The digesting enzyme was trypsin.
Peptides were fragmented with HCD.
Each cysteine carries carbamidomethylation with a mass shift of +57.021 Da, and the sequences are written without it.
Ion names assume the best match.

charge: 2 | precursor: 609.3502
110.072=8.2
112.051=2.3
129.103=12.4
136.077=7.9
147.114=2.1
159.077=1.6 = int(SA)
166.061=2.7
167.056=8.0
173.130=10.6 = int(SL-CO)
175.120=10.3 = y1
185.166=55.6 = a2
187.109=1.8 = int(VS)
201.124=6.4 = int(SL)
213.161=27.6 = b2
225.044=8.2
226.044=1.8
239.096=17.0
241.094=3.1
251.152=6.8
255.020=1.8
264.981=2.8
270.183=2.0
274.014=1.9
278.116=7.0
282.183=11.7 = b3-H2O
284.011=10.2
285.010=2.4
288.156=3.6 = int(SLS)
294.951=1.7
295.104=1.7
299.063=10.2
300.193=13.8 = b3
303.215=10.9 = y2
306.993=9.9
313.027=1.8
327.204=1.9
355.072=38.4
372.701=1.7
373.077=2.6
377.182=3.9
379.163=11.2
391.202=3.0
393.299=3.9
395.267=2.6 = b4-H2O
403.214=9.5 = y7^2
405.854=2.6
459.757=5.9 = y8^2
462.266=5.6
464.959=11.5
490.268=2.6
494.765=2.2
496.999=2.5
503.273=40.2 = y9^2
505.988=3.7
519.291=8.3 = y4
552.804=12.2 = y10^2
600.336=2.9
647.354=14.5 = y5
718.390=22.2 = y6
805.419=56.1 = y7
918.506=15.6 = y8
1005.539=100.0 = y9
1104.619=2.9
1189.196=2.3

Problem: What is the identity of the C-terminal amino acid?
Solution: The residue is arginine (R).

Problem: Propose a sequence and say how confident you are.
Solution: LVSLSAQSEKR (secure)